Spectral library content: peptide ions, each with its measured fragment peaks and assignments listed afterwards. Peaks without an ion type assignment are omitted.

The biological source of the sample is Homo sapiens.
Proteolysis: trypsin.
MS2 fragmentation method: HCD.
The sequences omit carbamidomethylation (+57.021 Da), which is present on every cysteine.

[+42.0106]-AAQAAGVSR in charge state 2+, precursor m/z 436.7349
    (114.056,1) [b1]
    (157.098,1) [a2]
    (158.093,5) [y1-NH3]
    (167.083,4) [b2-H2O]
    (172.109,2) [internal AQ-CO]
    (175.120,14) [y1]
    (185.093,29) [b2]
    (200.104,59) [internal AQ]
    (245.125,9) [y2-NH3]
    (262.153,18) [y2]
    (271.142,8) [internal AQA]
    (299.173,1) [internal AAGV]
    (313.152,25) [b3]
    (335.687,13) [y7-H2O 2+]
    (361.221,6) [y3]
    (367.164,1) [b4-NH3]
    (384.190,23) [b4]
    (401.217,3) [y4-NH3]
    (418.243,48) [y4]
    (455.227,1) [b5]
    (471.269,3) [y5-H2O]
    (472.255,3) [y5-NH3]
    (489.281,66) [y5]
    (512.247,1) [b6]
    (542.310,3) [y6-H2O]
    (543.293,3) [y6-NH3]
    (560.318,100) [y6]
    (670.367,3) [y7-H2O]
    (671.349,20) [y7-NH3]
    (688.379,11) [y7]
    (759.413,3) [y8]
Est. probability: 99%

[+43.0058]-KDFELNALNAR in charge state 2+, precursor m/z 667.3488
    (120.081,9) [Imm-F]
    (158.093,6) [y1-NH3]
    (172.109,4) [b1]
    (175.119,30) [y1]
    (186.087,4) [internal NA]
    (215.140,4) [internal EL-CO]
    (235.108,9) [internal DF-CO]
    (243.135,3) [internal EL]
    (246.157,7) [y2]
    (263.103,5) [internal DF]
    (269.126,3) [b2-H2O]
    (270.109,28) [b2-NH3]
    (277.119,4) [internal FE]
    (287.136,16) [b2]
    (299.173,15) [internal LNA]
    (343.172,12) [y3-NH3]
    (360.200,17) [y3]
    (392.147,8) [internal DFE]
    (406.210,5) [a3]
    (417.176,10) [b3-NH3]
    (434.206,3) [b3]
    (456.258,5) [y4-NH3]
    (473.284,21) [y4]
    (527.298,3) [y5-NH3]
    (544.321,45) [y5]
    (546.220,10) [b4-NH3]
    (641.339,8) [y6-NH3]
    (658.364,100) [y6]
    (658.834,12) [precursor-NH3 2+]
    (659.309,4) [b5-NH3]
    (754.425,6) [y7-NH3]
    (771.449,92) [y7]
    (882.482,9) [y8-H2O]
    (883.471,7) [y8-NH3]
    (900.492,72) [y8]
    (1030.538,4) [y9-NH3]
    (1047.560,51) [y9]
    (1145.571,4) [y10-NH3]
    (1162.589,66) [y10]
Est. probability: 99%

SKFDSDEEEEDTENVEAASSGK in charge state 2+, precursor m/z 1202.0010
    (102.055,7) [Imm-E]
    (120.081,5) [Imm-F]
    (129.102,97) [y1-H2O]
    (130.086,12) [y1-NH3]
    (147.113,16) [y1]
    (186.124,11) [y2-H2O]
    (198.124,5) [b2-H2O]
    (204.135,34) [y2]
    (216.135,55) [b2]
    (217.082,6) [internal DT]
    (241.082,10) [internal EE-H2O]
    (245.077,19) [internal DE]
    (259.092,19) [internal EE]
    (272.124,4) [internal EAA]
    (291.166,51) [y3]
    (328.115,4) [internal EDT-H2O]
    (345.141,6) [internal TEN]
    (345.193,12) [b3-H2O]
    (346.125,20) [internal EDT]
    (360.187,4) [y4-H2O]
    (363.203,32) [b3]
    (374.119,11) [internal DEE]
    (378.199,96) [y4]
    (449.236,84) [y5]
    (465.160,7) [internal FDSD]
    (478.230,42) [b4]
    (520.273,100) [y6]
    (547.249,5) [b5-H2O]
    (565.262,5) [b5]
    (631.303,7) [y7-H2O]
    (649.315,98) [y7]
    (662.272,6) [b6-H2O]
    (680.289,43) [b6]
    (748.386,24) [y8]
    (791.321,6) [b7-H2O]
    (809.331,24) [b7]
    (862.427,38) [y9]
    (920.363,5) [b8-H2O]
    (933.864,5) [b16-NH3 2+]
    (938.371,27) [b8]
    (991.467,17) [y10]
    (1049.411,6) [b9-H2O]
    (1067.417,27) [b9]
    (1092.519,47) [y11]
    (1178.450,5) [b10-H2O]
    (1192.997,40) [precursor-H2O 2+]
    (1196.454,20) [b10]
    (1207.540,33) [y12]
    (1311.485,19) [b11]
    (1336.589,37) [y13]
    (1412.531,6) [b12]
    (1465.634,30) [y14]
    (1523.569,4) [b13-H2O]
    (1541.577,11) [b13]
    (1594.683,19) [y15]
    (1655.613,6) [b14]
    (1723.709,12) [y16]
    (1754.693,12) [b15]
    (1838.734,6) [y17]
    (1883.721,5) [b16]
    (1925.766,12) [y18]
    (2040.822,5) [y19]
Est. probability: 99%

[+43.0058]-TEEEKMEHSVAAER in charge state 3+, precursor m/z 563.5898
    (102.056,30) [Imm-E]
    (110.072,60) [Imm-H]
    (117.067,7) [a1]
    (145.061,21) [b1]
    (158.093,5) [y1-NH3]
    (175.120,38) [y1]
    (231.098,39) [internal EE-CO]
    (240.135,17) [internal EK-H2O]
    (241.083,8) [internal EE-H2O]
    (256.094,17) [b2-H2O]
    (258.146,7) [internal EK]
    (259.093,11) [internal EE]
    (287.135,5) [y2-NH3]
    (375.200,16) [y3]
    (376.197,12) [y7-H2O 2+]
    (385.201,17) [y7 2+]
    (389.186,6) [internal EKM]
    (440.718,8) [y8-H2O 2+]
    (446.237,75) [y4]
    (506.242,6) [y9-H2O 2+]
    (515.247,14) [y9 2+]
    (515.574,6) [y13 3+]
    (518.228,7) [internal EEKM]
    (520.704,7) [b8-NH3 2+]
    (529.216,9) [b8 2+]
    (545.306,53) [y5]
    (557.587,8) [precursor-H2O 3+]
    (557.917,18) [precursor-NH3 3+]
    (579.292,30) [y10 2+]
    (614.329,7) [y6-H2O]
    (632.338,100) [y6]
    (634.808,16) [y11-H2O 2+]
    (643.813,22) [y11 2+]
    (699.330,30) [y12-H2O 2+]
    (708.334,31) [y12 2+]
    (751.389,6) [y7-H2O]
    (763.850,21) [y13-H2O 2+]
    (769.394,29) [y7]
    (772.855,24) [y13 2+]
    (898.440,26) [y8]
    (903.341,7) [b7-NH3]
    (920.368,10) [b7]
    (1029.481,20) [y9]
Est. probability: 99%